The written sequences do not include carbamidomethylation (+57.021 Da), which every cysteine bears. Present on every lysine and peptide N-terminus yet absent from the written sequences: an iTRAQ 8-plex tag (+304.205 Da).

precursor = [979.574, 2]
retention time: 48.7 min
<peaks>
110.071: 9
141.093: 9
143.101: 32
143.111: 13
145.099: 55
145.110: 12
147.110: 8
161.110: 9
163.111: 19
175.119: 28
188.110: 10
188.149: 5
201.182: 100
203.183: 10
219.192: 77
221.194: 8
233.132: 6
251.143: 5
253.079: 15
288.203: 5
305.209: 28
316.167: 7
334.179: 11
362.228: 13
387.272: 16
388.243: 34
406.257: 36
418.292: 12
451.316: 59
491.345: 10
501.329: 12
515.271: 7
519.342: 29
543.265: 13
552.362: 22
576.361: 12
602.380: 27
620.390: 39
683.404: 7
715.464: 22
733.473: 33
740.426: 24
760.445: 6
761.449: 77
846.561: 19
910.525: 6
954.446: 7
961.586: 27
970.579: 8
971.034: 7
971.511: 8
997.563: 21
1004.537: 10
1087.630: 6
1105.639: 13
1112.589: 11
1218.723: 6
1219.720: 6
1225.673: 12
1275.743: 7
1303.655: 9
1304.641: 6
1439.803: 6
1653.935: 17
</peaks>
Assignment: TLTIIDSGIGMTK
Confidence in the match: almost certain, 99%
Modifications: only the fixed ones | Molecular formula: C72[13C]14H152N20[15N]2O26S | Monoisotopic mass: 1957.1379 Da | Share of listed intensity explained: 38% | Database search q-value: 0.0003 | Measured neutral mass: 1957.133 Da | Order not fixed by the main ion series: none
Peak assignments: b1+ 406.257; y1+ 451.316; a2+ 491.345; b2-H2O+ 501.329; b2+ 519.342; y2+ 552.362; b3-H2O+ 602.380; b3+ 620.390; y3+ 683.404; b4-H2O+ 715.464; b4+ 733.473; y4+ 740.426; b5+ 846.561; y6+ 910.525; b6+ 961.586; y7+ 997.563; b8-H2O+ 1087.630; b8+ 1105.639; y8+ 1112.589; b9+ 1218.723; b9+ M+1 1219.720; y9+ 1225.673; b10+ 1275.743; y11+ 1439.803

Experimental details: The biological source of the sample is Penaeus vannamei. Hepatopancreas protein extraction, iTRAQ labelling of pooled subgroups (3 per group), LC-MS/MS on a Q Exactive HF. The enzyme used for digestion was trypsin. Analysis was carried out on Q Exactive HF.